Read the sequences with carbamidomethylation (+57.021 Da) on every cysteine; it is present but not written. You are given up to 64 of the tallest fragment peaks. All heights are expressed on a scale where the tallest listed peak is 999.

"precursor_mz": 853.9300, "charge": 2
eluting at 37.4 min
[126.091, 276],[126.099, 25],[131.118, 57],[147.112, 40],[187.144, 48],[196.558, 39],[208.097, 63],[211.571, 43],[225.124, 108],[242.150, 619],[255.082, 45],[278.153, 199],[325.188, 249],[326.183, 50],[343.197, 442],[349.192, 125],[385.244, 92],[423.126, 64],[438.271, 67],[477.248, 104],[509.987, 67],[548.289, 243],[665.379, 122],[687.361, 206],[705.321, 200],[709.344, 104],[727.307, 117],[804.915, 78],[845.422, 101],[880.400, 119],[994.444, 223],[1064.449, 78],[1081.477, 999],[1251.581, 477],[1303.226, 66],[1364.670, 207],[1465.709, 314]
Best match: IQTLK[Acetyl]SNNSMAQAMK (prob. 99%)
Calculated monoisotopic mass: 1705.8491 Da | Precursor mass error: -2.2 ppm | Taxon: Homo sapiens
Assigned peaks:
[126.091, 276] (imm K(ac)-NH3),[126.099, 25] (?),[131.118, 57] (?),[147.112, 40] (y1),[187.144, 48] (?),[196.558, 39] (?),[208.097, 63] (?),[211.571, 43] (?),[225.124, 108] (b2-NH3),[242.150, 619] (b2),[255.082, 45] (?),[278.153, 199] (y2),[325.188, 249] (b3-H2O),[326.183, 50] (?),[343.197, 442] (b3),[349.192, 125] (y3),[385.244, 92] (internal TLK[Acetyl]),[423.126, 64] (?),[438.271, 67] (b4-H2O),[477.248, 104] (y4),[509.987, 67] (?),[548.289, 243] (y5),[665.379, 122] (?),[687.361, 206] (?),[705.321, 200] (?),[709.344, 104] (?),[727.307, 117] (?),[804.915, 78] (?),[845.422, 101] (parent-NH3++),[880.400, 119] (y8),[994.444, 223] (y9),[1064.449, 78] (y10-NH3),[1081.477, 999] (y10),[1251.581, 477] (y11),[1303.226, 66] (?),[1364.670, 207] (y12),[1465.709, 314] (y13)

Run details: The biological source of the sample is Homo sapiens. The peptides come from proteins digested with trypsin. Fragmented using HCD.